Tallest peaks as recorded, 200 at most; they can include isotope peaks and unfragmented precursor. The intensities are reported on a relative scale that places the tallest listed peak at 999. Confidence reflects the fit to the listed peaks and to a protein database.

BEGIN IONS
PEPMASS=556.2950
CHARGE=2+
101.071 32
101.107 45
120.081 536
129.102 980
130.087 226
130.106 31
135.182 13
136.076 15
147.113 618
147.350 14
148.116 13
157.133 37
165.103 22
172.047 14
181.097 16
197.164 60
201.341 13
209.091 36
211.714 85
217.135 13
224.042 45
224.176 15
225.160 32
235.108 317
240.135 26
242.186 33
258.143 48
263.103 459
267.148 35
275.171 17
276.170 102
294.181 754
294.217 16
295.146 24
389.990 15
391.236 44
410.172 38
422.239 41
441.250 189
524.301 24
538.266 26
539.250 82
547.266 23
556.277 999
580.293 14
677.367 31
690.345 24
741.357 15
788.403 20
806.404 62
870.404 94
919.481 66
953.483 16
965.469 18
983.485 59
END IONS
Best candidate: KLETAM(ox)FQK
Match confidence: 0.99
Mods: oxidation on M6
Chemical formula: C49H82N12O15S
Precursor error: +1.0 ppm
Intensity explained: 44%
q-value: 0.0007
Protein match: Putative cysteine ligase BshC (bshC, P55342)
Residues whose order the peaks leave open: T4-M6
Fragment assignments: 101.071: imm. Q, 101.107: a1, 120.081: imm. F, 129.102: y1-18, 130.087: y1-17, 130.106: y1-18 13C, 147.113: y1, 148.116: y1 13C, 224.176: b2-18, 225.160: b2-17, 242.186: b2, 258.143: y2-17, 275.171: y2, 422.239: y3, 690.345: b6, 741.357: y6, 806.404: y7-64, 870.404: y7, 965.469: b8, 983.485: y8

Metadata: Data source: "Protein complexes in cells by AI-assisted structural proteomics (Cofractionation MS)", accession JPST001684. Sample origin: Bacillus subtilis subsp. subtilis str. 168. Recorded for this sample: strain: 168. Digested with trypsin. MS/MS acquired on Q Exactive.